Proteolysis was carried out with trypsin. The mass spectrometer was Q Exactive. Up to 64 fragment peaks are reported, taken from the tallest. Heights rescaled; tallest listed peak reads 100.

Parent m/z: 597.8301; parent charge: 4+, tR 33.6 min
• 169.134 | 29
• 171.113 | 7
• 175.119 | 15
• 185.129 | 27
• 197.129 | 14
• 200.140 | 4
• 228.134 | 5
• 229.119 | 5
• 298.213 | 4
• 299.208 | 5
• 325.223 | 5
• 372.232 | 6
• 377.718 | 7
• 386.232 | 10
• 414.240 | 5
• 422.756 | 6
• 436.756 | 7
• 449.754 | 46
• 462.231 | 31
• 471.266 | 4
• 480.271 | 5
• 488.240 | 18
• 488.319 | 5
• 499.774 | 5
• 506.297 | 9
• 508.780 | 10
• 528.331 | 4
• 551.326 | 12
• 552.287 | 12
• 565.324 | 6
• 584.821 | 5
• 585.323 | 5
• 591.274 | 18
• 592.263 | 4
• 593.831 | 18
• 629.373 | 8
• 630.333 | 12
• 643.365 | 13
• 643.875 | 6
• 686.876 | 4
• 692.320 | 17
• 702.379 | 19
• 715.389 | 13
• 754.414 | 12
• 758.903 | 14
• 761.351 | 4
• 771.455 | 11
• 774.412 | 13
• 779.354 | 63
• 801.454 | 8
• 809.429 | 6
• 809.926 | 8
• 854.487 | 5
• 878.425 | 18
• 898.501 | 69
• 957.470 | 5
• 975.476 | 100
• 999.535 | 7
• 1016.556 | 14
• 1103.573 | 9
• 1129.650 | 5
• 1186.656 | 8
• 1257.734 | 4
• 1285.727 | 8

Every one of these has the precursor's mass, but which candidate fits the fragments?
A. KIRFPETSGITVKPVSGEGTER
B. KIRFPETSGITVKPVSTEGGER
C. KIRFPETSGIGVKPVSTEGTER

Option C.

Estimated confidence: near certain
Peak identities: y9 975.48; y7 779.35; y4 462.23; int PV-CO 169.13; y9++ 488.24; y8 878.43; y5 591.27; b11++ 593.83; y6 692.32; y1 175.12; int PV 197.13; b9 1016.56; y15++ 758.90; y14++ 715.39; b12++ 643.37; y12++ 630.33; y10++ 552.29; b6 771.46; b6++ 386.23; b9++ 508.78; y10 1103.57; b11 1186.66; b12 1285.73; y16++ 13C 809.93; b9-NH3 999.54; int GI 171.11; b6-NH3++ 377.72; b7++ 436.76; b10++ 565.32; y16++ 809.43; b11-NH3++ 585.32; int GIG 228.13; b8++ 480.27; b7-H2O 854.49; y9-H2O 957.47; int VKP 325.22; b10 1129.65; b11-H2O++ 584.82; b9-H2O++ 499.77; b4-NH3 528.33; a12 1257.73; b8-H2O++ 471.27; y13++ 686.88; y7-H2O 761.35